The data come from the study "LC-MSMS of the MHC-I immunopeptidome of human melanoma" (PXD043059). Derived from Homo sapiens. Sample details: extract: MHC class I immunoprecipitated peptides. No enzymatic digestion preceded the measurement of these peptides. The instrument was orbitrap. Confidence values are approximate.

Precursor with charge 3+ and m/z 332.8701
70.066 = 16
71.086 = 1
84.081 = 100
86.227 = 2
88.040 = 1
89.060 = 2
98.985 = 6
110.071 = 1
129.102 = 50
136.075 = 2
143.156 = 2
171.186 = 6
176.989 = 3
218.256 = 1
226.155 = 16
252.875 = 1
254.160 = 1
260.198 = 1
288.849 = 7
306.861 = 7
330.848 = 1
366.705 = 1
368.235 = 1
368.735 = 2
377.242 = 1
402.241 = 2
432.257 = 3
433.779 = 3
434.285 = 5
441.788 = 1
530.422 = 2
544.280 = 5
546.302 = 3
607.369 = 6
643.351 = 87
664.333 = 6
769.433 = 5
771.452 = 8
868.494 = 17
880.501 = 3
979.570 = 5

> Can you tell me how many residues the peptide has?
It has 9 residues.

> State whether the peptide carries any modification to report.
No.

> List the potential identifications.
KPKPNGRTV (0.99)

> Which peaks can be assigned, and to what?
84.081 -> imm. K-NH3 | 643.351 -> y6 | 868.494 -> y8 | 226.155 -> b2 | 70.066 -> imm. P | 771.452 -> y7 | 434.285 -> b4-NH3 | 432.257 -> y4 | 546.302 -> y5

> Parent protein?
Protein LYRIC (MTDH, Q86UE4), residues 125 to 133.